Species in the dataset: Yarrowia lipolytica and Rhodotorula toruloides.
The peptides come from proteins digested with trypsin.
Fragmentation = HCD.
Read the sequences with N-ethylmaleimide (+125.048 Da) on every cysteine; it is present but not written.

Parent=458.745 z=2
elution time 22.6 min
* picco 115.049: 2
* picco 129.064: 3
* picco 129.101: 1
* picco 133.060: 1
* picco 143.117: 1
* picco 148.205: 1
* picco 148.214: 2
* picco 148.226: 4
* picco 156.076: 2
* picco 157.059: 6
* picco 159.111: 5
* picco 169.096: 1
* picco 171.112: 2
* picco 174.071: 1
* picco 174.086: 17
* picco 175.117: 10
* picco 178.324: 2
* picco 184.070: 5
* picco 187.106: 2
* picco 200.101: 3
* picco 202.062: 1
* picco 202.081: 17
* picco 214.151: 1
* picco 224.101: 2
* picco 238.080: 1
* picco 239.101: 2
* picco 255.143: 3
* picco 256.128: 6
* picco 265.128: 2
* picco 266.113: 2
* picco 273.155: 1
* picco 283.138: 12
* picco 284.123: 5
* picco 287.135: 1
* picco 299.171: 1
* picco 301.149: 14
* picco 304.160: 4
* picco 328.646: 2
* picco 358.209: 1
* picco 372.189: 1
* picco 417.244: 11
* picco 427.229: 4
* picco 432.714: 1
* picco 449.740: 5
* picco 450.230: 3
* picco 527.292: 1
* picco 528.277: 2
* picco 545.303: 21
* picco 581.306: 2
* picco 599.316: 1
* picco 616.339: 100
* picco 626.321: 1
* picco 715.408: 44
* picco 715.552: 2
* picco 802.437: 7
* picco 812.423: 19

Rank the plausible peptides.
NSVAQIER, 0.99

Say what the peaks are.
int VA-CO (143.117), int SV-CO (159.111), int SV-H2O (169.096), int VA (171.112), a2 (174.086), y1 (175.117), b2-H2O (184.070), int SV (187.106), int AQ (200.101), b2 (202.081), y4++ (273.155), b3-H2O (283.138), b3-NH3 (284.123), y2-NH3 (287.135), int VAQ (299.171), b3 (301.149), y2 (304.160), y6++ (358.209), b4 (372.189), y3 (417.244), precursor-H2O++ (449.740), precursor-NH3++ (450.230), y4-H2O (527.292), y4-NH3 (528.277), y4 (545.303), y5-NH3 (599.316), y5 (616.339), y6 (715.408), y7 (802.437)

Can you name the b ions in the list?
b2, b3 and b4.

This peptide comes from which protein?
RHTO0S02e05600g1_1 (RHTO0S_02e05600g, A0A061AHT5, Rhodotorula toruloides), residues 611 to 618; it is shared, with other genes numbering 2.

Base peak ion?
You are looking at y5 at m/z 616.339, which corresponds to the last 5 residues (AQIER), charge 1+.

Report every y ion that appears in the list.
y1, y2, y3, y4, y5, y6 and y7.